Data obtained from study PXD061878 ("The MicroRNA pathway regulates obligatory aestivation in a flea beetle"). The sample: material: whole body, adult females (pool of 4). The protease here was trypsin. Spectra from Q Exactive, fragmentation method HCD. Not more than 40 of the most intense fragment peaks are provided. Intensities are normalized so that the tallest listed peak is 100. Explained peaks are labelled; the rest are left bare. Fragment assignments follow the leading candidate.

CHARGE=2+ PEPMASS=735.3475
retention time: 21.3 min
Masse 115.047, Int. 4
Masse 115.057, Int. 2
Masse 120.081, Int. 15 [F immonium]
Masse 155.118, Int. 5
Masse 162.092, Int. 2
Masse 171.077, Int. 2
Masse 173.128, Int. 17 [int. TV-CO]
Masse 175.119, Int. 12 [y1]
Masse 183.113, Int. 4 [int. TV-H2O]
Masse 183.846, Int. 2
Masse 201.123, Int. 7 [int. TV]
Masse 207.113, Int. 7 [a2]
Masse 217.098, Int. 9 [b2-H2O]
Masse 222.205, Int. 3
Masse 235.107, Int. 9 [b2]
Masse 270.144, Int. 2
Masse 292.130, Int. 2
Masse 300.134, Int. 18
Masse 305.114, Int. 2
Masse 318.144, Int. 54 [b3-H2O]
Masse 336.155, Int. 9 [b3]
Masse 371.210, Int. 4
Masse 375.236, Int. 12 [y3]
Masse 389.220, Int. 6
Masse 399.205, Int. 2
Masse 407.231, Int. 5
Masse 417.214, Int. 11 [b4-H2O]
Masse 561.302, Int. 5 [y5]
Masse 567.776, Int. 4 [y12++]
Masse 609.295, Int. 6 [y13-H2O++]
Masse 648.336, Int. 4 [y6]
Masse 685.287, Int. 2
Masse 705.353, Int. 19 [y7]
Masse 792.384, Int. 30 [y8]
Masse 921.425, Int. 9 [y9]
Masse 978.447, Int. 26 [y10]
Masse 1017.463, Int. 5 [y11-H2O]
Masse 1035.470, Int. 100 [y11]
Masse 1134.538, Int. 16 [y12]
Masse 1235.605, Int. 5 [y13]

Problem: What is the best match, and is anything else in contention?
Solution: FSTVGGESGSADTVR
Confidence in the match: firm
Next best: nothing close

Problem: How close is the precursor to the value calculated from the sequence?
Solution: Compared with the calculated m/z (735.3470), the error amounts to +0.7 ppm.

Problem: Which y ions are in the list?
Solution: y1, y3, y5, y6, y7, y8, y9, y10, y11, y12 and y13.

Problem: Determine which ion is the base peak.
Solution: The peak at m/z 1035.470 comes from y11, that is, the last 11 residues (GGESGSADTVR), charge 1+.